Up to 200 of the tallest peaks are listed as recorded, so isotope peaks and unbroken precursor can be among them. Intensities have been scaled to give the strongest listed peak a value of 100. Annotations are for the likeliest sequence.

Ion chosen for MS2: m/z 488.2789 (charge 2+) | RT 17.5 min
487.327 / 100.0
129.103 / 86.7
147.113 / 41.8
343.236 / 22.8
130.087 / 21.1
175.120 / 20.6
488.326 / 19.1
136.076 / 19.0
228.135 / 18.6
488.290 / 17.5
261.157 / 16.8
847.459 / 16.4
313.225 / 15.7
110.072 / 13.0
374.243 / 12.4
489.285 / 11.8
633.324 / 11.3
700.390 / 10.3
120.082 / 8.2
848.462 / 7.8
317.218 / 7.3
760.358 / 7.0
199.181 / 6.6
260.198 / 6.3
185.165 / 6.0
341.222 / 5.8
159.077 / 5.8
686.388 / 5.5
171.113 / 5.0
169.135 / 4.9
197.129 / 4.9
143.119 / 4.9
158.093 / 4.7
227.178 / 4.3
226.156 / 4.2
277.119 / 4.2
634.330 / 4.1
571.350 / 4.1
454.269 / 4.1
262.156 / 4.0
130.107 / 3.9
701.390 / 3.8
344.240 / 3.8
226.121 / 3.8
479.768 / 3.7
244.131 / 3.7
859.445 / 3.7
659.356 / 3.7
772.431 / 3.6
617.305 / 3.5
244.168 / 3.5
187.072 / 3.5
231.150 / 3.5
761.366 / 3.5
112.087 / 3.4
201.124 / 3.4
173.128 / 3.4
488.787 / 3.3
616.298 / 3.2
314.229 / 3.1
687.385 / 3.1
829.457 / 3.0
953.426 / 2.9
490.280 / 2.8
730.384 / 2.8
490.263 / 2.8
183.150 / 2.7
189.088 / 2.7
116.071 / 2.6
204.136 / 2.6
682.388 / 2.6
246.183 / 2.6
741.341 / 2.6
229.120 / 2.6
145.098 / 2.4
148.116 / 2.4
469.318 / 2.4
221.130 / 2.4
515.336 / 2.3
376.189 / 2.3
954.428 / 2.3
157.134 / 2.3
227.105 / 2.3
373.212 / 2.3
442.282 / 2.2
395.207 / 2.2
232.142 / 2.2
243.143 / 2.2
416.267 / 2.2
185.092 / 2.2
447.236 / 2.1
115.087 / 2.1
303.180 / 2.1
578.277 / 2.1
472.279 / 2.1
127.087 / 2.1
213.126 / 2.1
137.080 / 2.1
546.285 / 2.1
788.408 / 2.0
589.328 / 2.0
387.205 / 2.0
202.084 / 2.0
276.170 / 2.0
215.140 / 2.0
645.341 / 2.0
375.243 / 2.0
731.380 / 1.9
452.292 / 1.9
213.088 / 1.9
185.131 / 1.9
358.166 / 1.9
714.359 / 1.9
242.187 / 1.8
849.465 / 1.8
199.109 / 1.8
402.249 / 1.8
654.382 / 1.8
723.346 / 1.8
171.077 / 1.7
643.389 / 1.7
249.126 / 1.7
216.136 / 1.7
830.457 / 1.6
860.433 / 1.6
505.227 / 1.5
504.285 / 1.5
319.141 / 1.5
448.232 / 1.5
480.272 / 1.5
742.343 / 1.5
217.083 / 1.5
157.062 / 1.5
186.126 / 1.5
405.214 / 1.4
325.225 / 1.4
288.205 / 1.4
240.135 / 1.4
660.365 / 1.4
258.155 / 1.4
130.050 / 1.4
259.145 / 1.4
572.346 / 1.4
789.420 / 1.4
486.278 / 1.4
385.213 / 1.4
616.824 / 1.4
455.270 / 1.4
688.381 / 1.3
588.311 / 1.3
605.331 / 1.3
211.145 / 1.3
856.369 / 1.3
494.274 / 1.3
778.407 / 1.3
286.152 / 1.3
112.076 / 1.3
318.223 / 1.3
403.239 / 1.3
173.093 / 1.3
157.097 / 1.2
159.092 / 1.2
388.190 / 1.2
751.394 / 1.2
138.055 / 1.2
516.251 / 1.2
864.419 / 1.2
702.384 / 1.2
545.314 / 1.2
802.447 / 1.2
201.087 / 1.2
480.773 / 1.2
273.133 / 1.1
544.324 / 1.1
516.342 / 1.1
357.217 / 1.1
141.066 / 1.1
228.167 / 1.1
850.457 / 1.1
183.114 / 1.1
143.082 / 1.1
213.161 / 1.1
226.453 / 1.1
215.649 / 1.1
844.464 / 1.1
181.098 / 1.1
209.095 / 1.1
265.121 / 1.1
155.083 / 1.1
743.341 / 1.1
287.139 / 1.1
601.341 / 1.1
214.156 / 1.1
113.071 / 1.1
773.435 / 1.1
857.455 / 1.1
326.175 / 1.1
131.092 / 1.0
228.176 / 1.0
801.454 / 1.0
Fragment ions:
* 120.082 = immonium F
* 129.103 = y1-H2O
* 130.087 = y1-NH3
* 130.107 = y1-H2O isotope
* 131.092 = y1-NH3 isotope
* 147.113 = y1
* 148.116 = y1 isotope
* 244.131 = b4-NH3++
* 246.183 = y2
* 259.145 = b2-NH3
* 276.170 = b2
* 325.225 = y3-H2O
* 326.175 = internal VEP
* 343.236 = y3
* 344.240 = y3 isotope
* 376.189 = internal FEV
* 387.205 = b3-H2O
* 388.190 = b3-NH3
* 405.214 = b3
* 454.269 = y4-H2O
* 455.270 = y4-H2O isotope
* 472.279 = y4
* 479.768 = p-NH3++
* 480.272 = p-NH3++ isotope
* 480.773 = p-NH3++ 2nd isotope
* 486.278 = b4-H2O
* 504.285 = b4
* 571.350 = y5
* 605.331 = a5
* 616.298 = b5-NH3
* 633.324 = b5
* 634.330 = b5 isotope
* 682.388 = y6-H2O
* 700.390 = y6
* 701.390 = y6 isotope
* 702.384 = a6
* 730.384 = b6
* 801.454 = a7
* 829.457 = b7
* 830.457 = b7 isotope
* 847.459 = y7
* 848.462 = y7 isotope
* 849.465 = y7 2nd isotope
Potential peptides:
#1 KFEVEPVK, probability 99%
Formula: C46H74N10O13
Calculated monoisotopic mass: 974.5437 Da
Error: -0.4 ppm
Explained intensity: 34%
Backbone bonds with an ion: 7 of 7
Precursor neutral mass: 974.543 Da

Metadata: Peptides were produced with trypsin as the protease. Spectra were acquired by HCD fragmentation.